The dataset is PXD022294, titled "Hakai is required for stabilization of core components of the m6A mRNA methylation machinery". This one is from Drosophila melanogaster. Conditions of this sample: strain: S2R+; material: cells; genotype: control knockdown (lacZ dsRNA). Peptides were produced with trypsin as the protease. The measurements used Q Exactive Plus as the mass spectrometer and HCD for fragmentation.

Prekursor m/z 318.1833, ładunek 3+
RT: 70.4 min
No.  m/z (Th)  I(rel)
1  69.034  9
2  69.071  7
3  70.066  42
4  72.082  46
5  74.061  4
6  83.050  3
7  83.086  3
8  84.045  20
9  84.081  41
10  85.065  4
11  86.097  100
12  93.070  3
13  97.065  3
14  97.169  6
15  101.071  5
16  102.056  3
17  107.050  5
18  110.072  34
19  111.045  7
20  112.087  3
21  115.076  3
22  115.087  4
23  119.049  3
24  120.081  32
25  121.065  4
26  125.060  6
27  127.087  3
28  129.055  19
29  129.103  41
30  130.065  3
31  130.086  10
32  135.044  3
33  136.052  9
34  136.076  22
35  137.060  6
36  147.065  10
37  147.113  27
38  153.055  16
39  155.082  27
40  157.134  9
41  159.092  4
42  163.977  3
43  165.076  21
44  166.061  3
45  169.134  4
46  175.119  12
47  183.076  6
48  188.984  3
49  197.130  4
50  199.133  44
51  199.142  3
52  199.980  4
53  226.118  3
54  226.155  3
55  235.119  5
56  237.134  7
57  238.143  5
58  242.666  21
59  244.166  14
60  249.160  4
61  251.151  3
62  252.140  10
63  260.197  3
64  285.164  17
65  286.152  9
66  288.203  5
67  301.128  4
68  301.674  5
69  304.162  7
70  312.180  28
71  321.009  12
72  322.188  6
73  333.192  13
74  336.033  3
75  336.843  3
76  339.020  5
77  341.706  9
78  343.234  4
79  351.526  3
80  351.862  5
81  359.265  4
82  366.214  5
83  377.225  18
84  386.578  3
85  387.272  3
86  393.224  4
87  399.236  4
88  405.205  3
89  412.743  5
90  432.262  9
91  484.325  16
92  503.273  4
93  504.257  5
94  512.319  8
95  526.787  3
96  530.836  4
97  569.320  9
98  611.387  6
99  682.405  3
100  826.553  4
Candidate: QAALHVWK [near certain, 99%]
Mods: none | Share of listed intensity explained: 47% | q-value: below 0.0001 | Species: Drosophila melanogaster
Fragment annotation: 72.082 immonium V, 74.061 y1++, 84.045 immonium Q-NH3, 84.081 immonium K-NH3, 86.097 immonium L/I, 101.071 a1, 110.072 immonium H, 129.103 y1-H2O, 130.086 y1-NH3, 147.113 y1, 159.092 immonium W, 183.076 b2-NH3, 252.140 b5-H2O++, 285.164 y4++, 301.674 b6-H2O++, 312.180 parent-H2O+++, 322.188 internal ALH, 333.192 y2, 341.706 y5++, 366.214 b4-H2O, 377.225 y6++, 393.224 internal AALH, 412.743 y7++, 432.262 y3, 503.273 b5-H2O, 504.257 b5-NH3, 569.320 y4, 682.405 y5